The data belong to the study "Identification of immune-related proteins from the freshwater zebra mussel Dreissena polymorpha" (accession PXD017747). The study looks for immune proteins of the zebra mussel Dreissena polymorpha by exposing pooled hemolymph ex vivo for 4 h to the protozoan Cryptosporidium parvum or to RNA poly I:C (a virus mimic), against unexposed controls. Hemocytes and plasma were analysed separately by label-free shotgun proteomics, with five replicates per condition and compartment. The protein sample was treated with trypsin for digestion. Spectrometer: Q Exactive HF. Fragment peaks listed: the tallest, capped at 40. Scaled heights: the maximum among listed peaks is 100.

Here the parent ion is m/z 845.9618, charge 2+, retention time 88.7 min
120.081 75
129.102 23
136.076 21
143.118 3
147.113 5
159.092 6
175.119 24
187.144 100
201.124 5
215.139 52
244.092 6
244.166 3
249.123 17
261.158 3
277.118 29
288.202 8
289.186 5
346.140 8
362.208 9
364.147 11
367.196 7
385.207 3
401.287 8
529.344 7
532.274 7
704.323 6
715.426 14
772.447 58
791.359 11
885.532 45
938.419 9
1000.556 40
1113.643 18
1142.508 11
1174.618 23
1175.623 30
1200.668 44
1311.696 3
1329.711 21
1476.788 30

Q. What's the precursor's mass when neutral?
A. The m/z less the proton mass (1.00728), all multiplied by 2, is 1689.909 Da.

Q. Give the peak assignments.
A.
175.119  y1+
288.202  y2+
401.287  y3+
529.344  y4+
715.426  y5+
772.447  y6+
885.532  y7+
1000.556  y8+
1113.643  y9+
1200.668  y10+
1329.711  y11+
1476.788  y12+
215.139  b2+
362.208  b3+
1311.696  y11-H2O+
187.144  a2+
201.124  internal-SL
249.123  internal-FE-CO
261.158  internal-IF
277.118  internal-FE
346.140  internal-FES-H2O
364.147  internal-FES
120.081  immonium F
159.092  immonium W

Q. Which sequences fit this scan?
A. TIFESLDIGWQLLR
Confidence in the match: 99%
Other contenders: none in contention

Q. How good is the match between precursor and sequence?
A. The calculated m/z equals 845.9618; accordingly, the error equals 0.0 ppm.